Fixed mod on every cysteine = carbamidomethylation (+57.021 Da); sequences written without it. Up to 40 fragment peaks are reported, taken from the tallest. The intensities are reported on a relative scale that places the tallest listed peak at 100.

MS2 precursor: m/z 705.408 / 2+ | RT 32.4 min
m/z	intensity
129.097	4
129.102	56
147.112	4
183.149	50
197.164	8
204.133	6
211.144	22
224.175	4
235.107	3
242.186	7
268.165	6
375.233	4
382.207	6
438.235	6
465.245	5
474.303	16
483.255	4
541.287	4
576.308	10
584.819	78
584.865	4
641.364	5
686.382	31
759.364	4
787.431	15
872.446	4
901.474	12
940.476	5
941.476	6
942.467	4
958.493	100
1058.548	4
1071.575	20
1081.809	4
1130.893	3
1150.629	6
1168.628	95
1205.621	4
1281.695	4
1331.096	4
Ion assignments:
- 375.23: y3
- 474.30: y4
- 686.38: y6
- 787.43: y7
- 901.47: y8
- 958.49: y9
- 1071.58: y10
- 1168.63: y11
- 584.82: y11++
- 641.36: y12++
- 242.19: b2
- 940.48: y9-H2O
- 941.48: y9-NH3
- 1150.63: y11-H2O
- 576.31: y11-NH3++
- 224.18: b2-H2O
- 183.15: int(IP-CO)
- 211.14: int(IP)
- 268.17: int(PIG)
- 382.21: int(PIGN)
- 483.26: int(PIGNT)
Peptide candidates: {"KIPIGNTPDVLSR": 0.99}
PTMs: none
Explained intensity: 79%
Bonds covered: 9 of 12
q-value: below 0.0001
Source protein: Glyoxylate/hydroxypyruvate reductase B (Fjoh_1909, A5FIN4)
Order taken from the database: P8-D9, L11-R13
Probably co-isolated: REGTDVTIVSFGK, 2+, precursor 704.87. Ions: y1 147.11, y2 204.13, y4 438.24, b7 759.36, b8 872.45, b10 1058.55, b11 1205.62

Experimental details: The origin of the sample is Flavobacterium johnsoniae UW101. Sample conditions: strain: UW101; extract: SDS-PAGE gel bands, trypsin digest. Digested with trypsin. Mass spectrometer: Orbitrap Fusion Lumos.